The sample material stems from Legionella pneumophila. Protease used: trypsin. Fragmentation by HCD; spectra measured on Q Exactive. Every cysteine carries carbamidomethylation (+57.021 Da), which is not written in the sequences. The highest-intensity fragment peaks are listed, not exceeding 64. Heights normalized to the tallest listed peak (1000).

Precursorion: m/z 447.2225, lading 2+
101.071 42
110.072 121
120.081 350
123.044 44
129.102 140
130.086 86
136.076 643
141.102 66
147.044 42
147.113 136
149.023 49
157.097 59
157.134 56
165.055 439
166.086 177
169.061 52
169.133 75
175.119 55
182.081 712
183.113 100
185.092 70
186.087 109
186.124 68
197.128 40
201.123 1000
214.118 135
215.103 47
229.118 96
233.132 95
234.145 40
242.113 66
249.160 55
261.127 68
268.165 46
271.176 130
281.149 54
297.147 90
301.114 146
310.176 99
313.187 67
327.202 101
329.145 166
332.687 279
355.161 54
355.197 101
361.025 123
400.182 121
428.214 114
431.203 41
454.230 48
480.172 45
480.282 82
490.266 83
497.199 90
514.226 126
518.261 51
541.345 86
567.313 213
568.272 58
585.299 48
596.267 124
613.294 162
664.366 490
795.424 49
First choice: GQDVNVVY, secure, 99%
Modified residues: none
Molecular formula: C39H60N10O14
Monoisotopic mass: 892.4290 Da
Mass error: +1.6 ppm
Protein match: D-alanyl-D-alanine carboxypeptidase (dacB, A0A128MI71)
Location: 519-526
Peptide ends: one end was not made by the enzyme
Labelled peaks:
101.07 → immonium Q
136.08 → immonium Y
169.06 → b2-NH3
182.08 → y1
186.09 → b2
281.15 → y2
301.11 → b3
313.19 → int(VNV)
329.15 → int(DVN)
400.18 → b4
428.21 → int(DVNV)
497.20 → b5-NH3
514.23 → b5
585.30 → a6
596.27 → b6-NH3
613.29 → b6